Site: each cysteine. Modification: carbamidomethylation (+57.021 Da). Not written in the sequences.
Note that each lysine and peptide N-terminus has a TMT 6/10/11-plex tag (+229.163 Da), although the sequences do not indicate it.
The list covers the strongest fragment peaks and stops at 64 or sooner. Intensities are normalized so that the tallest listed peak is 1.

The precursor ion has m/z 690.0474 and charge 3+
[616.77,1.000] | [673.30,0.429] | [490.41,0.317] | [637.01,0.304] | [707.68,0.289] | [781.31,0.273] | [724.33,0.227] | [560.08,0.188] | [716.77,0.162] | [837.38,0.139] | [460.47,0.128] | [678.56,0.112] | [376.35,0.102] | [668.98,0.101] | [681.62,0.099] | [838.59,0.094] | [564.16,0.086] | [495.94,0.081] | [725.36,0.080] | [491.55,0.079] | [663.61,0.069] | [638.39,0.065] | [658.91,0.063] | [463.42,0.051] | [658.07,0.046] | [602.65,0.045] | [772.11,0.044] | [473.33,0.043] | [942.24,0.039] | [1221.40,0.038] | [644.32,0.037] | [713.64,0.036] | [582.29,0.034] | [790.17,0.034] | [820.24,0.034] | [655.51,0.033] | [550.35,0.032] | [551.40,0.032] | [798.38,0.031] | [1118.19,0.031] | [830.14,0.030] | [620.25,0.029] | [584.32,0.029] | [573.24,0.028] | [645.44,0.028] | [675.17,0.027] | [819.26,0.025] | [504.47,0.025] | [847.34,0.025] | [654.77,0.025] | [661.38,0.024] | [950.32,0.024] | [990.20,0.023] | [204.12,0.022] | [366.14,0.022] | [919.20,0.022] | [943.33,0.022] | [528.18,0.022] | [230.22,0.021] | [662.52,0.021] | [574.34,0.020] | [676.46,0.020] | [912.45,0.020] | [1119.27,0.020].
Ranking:
1) GNTAAQM[Oxidation]AQILSFNK, 99%
Chemical formula: C84[13C]8H152N22[15N]2O27S
Mass error: +0.7 ppm
Explained intensity: 63%
Bond coverage: 10 of 14
Protein match: Serpin B6 (SERPINB6, P35237)
Position in protein: 47-61
Protein's organism: Homo sapiens
Precursor neutral mass: 2067.120 Da
Residues the ladder does not order: G1-A4, Q6-M7
What each peak is: y1 (376.35) | b7^2+ (460.47) | y2 (490.41) | y2 iso1 (491.55) | b8^2+ (495.94) | b9^2+ (560.08) | b4 (573.24) | b10^2+ (616.77) | y3-17 (620.25) | y3 (637.01) | b5 (644.32) | b11^2+ (673.30) | b12^2+ (716.77) | y4 (724.33) | y4 iso1 (725.36) | b13-18^2+ or b13-17^2+ (781.31) | y5 (837.38)

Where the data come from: The sample originates from Homo sapiens. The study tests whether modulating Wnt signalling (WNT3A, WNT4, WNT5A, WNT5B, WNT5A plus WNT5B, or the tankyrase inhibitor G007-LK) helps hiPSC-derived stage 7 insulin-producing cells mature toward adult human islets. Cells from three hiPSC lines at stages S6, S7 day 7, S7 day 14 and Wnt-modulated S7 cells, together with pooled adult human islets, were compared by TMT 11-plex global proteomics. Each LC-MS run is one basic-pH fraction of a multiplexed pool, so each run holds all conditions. Cleaved with trypsin. Tandem mass spectra were obtained on Orbitrap Fusion by means of CID fragmentation. Fragment tolerance: 0.5 m/z.